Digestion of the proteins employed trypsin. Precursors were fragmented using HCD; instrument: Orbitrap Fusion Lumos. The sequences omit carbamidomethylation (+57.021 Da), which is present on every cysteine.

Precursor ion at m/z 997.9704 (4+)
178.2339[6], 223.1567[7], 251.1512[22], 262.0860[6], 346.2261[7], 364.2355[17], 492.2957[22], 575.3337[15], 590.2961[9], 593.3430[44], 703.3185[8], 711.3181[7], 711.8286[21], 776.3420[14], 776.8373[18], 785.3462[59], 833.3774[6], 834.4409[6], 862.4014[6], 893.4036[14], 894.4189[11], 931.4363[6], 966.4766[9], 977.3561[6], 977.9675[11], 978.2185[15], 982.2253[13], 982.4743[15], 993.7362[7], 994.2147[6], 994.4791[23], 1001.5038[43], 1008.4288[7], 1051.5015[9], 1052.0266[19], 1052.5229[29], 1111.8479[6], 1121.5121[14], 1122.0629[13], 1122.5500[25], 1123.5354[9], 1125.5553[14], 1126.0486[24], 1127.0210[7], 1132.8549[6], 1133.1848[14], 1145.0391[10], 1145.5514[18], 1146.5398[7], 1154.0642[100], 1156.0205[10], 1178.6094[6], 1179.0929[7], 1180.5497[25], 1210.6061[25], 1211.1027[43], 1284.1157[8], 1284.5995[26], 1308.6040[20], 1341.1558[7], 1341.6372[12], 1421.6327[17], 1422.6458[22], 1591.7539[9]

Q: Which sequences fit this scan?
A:
* HLIQTPSGCGEQNM(ox)IGM(ox)TPTVIAVHYLDSTDQWEK (0.99)

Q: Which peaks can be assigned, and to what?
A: 223.16 -> a2+, 251.15 -> b2+, 262.09 -> NM(ox) internal, 346.23 -> b3-H2O+, 364.24 -> b3+, 492.30 -> b4+, 575.33 -> b5-H2O+, 590.30 -> y4+, 593.34 -> b5+, 703.32 -> b13-NH3++, 711.32 -> y11++, 711.83 -> b13++, 776.34 -> b14-H2O++, 776.84 -> b14-NH3++, 785.35 -> b14++, 833.38 -> b15-NH3++, 834.44 -> b8+, 893.40 -> y7+, 894.42 -> y23+++, 994.48 -> b9+, 1001.50 -> y17++, 1008.43 -> y8+, 1051.50 -> b10+, 1052.03 -> y18++, 1052.52 -> y18++ isotope, 1121.51 -> y9+, 1122.06 -> y20-CH4SO++, 1125.56 -> y19++, 1126.05 -> y19++ isotope, 1132.85 -> y30+++, 1133.18 -> y30+++ isotope, 1145.04 -> y20-H2O++, 1145.55 -> y20-NH3++, 1154.06 -> y20++, 1180.55 -> b11+, 1210.61 -> y21++, 1211.10 -> y21++ isotope, 1284.12 -> y22++, 1308.60 -> b12+, 1341.16 -> y23++, 1421.63 -> y11+, 1422.65 -> b13+, 1591.75 -> y13+

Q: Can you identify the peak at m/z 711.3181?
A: m/z 711.3181 is due to y11++, that is, the last 11 residues (HYLDSTDQWEK), charge 2+.

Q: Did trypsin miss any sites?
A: No, none.